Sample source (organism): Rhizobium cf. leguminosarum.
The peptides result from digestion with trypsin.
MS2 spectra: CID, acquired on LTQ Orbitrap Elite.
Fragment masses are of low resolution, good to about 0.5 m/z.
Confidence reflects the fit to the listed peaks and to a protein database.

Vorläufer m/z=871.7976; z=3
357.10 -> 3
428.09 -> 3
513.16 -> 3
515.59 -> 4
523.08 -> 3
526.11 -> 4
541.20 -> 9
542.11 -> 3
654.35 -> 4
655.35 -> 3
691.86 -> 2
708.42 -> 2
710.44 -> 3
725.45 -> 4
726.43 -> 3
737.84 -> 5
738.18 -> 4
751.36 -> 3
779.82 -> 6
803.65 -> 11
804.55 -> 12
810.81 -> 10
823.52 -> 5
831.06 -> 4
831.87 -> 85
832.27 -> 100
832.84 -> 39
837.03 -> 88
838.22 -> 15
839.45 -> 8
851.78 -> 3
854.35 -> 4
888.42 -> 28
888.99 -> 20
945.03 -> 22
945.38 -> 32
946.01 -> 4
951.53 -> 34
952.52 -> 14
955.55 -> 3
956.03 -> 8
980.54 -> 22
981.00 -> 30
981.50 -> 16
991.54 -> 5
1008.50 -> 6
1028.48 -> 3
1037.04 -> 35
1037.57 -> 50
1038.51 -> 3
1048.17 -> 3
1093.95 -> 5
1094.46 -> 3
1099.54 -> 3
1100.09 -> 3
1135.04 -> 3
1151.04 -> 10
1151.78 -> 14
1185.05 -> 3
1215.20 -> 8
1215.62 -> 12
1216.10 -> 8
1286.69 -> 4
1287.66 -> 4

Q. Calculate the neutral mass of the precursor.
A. Result 2612.371 Da; calc: (m/z − 1.00728) × 3.

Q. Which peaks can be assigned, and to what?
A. 737.84 y13++; 803.65 y14++; 832.27 y15++; 888.42 y16++; 945.38 y17++; 981.00 y18++; 1037.04 y19++; 1151.04 y21++; 1215.62 y22++; 428.09 b4+; 541.20 b5+; 654.35 b6+; 725.45 b7+; 951.53 b9+; 1008.50 b10+; 1135.04 b21++; 804.55 y22-H2O+++; 991.54 b10-NH3+; 542.11 b5+ isotope; 952.52 b9+ isotope

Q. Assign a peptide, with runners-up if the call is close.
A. ALQDIIAILGMDELSEEDKIAVAR (0.99)

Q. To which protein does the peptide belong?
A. ATP synthase subunit beta (atpD, B5ZSN7, Rhizobium leguminosarum), residues 385 to 408 (other genes whose proteins hold it: 1).

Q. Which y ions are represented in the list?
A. y13, y14, y15, y16, y17, y18, y19, y21 and y22.

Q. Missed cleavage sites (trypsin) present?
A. 1, located after K19.